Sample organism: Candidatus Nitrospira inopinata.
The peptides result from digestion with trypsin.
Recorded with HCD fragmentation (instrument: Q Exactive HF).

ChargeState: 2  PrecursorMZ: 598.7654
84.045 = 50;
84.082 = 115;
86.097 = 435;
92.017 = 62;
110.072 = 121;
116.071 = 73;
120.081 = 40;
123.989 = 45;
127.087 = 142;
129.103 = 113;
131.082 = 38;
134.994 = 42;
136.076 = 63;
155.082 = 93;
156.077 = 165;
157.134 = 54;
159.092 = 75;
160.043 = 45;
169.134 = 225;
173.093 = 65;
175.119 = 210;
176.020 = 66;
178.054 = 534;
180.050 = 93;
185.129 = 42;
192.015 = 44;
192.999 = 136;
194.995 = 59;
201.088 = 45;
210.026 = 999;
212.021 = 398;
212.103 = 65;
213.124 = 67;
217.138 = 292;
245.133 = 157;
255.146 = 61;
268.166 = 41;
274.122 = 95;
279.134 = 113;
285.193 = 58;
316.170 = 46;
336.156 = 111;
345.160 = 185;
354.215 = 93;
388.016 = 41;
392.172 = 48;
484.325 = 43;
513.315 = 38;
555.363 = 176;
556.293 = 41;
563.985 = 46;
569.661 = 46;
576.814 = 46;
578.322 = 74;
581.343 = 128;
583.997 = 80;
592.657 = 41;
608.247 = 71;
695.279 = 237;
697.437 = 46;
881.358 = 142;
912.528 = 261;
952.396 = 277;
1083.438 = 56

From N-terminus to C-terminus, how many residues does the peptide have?
The peptide has 10 residues.

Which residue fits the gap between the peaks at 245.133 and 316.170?
Observed 71.037, residue mass 71.037, matched to alanine (A).

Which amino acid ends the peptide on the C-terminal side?
R = arginine.

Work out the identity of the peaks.
175.119 = y1 +R; 392.172 = y3 +C[Carbamidomethyl]G; 608.247 = y5 +SE; 695.279 = y6 +S; 881.358 = y7 +W; 952.396 = y8 +A; 1083.438 = y9 +M; 245.133 = b2 +IM; 316.170 = b3 +A; 217.138 = a2; 84.045 = imm(E-H2O); 86.097 = imm(L/I); 159.092 = imm(W)

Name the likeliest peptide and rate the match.
IMAWSSEC[Carbamidomethyl]GR
Match probability: 0.99

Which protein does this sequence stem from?
Multifunctional NAD(FAD)-dependent oxidoreductase/hodanese domain-/SirA-like redox domain/Peroxiredoxin domain-containing protein (NITINOP_0623, A0A0S4KR04), residues 143 to 152.